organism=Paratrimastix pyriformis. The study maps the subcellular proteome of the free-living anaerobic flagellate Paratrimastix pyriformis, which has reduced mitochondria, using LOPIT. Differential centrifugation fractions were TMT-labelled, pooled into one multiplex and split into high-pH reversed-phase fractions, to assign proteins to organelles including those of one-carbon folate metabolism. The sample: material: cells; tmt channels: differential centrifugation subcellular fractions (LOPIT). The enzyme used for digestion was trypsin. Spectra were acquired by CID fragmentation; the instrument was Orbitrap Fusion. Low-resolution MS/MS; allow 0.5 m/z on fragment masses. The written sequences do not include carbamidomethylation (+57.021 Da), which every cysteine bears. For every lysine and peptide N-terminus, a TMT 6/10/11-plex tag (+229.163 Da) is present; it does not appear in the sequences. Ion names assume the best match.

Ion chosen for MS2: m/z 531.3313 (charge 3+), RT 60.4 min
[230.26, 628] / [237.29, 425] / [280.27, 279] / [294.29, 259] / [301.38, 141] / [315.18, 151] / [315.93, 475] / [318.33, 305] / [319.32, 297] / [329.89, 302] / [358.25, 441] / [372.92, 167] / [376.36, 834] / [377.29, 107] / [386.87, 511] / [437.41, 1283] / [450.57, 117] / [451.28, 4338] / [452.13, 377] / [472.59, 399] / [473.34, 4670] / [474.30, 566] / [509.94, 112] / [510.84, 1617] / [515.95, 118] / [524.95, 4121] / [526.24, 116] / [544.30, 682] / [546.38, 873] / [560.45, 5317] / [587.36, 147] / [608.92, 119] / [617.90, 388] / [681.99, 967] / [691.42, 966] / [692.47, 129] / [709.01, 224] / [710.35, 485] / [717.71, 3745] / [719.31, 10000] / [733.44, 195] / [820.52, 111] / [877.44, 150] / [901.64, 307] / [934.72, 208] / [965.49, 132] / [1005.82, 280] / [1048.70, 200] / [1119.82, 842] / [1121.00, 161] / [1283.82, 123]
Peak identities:
- y1 +K, 376.36
- y2 +P, 473.34
- y2++, 237.29
- y3 +A, 544.30
- y4 +F, 691.42
- y5 +E, 820.52
- y7 +GG, 934.72
- b1++ +K, 294.29
- b2++ +A, 329.89
- b4++ +GG, 386.87
- b5 +E, 901.64
- b5++, 451.28
- b6 +F, 1048.70
- b6++, 524.95
- b7 +A, 1119.82
- b7++, 560.45
- y1 isotope, 377.29
- y2 isotope, 474.30
- y4 isotope, 692.47
- b7 isotope, 1121.00
Best hit: KAGGEFAPK
ID confidence: 0.99
Formula: C65[13C]12H125N14[15N]3O18; Intensity explained: 50%; Cleavages seen: 7 of 8; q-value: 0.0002; Protein match: 40S ribosomal protein S10 (PAPYR_6032, A0ABQ8UG20); Protein positions: 197-205; Taxon: Paratrimastix pyriformis; Measured neutral mass: 1590.972 Da; Residues whose order the peaks leave open: none